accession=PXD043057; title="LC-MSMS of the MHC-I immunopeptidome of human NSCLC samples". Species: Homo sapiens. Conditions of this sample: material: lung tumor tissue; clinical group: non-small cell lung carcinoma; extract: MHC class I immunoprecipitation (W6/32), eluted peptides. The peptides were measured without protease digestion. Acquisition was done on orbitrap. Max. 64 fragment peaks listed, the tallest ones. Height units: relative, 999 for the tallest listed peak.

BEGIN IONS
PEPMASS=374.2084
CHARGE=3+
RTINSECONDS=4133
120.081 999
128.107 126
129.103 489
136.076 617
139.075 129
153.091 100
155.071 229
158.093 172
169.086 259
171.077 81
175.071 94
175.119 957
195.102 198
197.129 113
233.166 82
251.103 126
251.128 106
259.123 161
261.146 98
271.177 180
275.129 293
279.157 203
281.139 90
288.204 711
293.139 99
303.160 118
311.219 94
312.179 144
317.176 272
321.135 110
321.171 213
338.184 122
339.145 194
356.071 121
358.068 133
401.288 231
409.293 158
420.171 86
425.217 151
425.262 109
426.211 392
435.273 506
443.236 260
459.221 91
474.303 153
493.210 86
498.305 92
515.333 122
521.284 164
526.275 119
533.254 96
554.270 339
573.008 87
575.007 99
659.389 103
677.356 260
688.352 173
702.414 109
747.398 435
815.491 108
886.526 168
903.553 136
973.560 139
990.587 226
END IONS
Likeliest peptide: DSKQFNILR
Match probability: 0.99
Chemical formula: C49H81N15O15 | Calculated mass: 1119.6037 Da | Mass error: -0.3 ppm | Bond coverage: 5 of 8 | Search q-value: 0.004 | Protein match: GPI ethanolamine phosphate transferase 1 (PIGN, O95427) | Location: 395-403 | Measured neutral mass: 1119.603 Da | Stretches of unproven order: D1-Q4
Marked peaks:
120.081 → F immonium
175.119 → y1+
288.204 → y2+
401.288 → y3+
271.177 → y2-NH3+
158.093 → y1-NH3+
515.333 → y4+
175.071 → a2+
498.305 → y4-NH3+
459.221 → b4+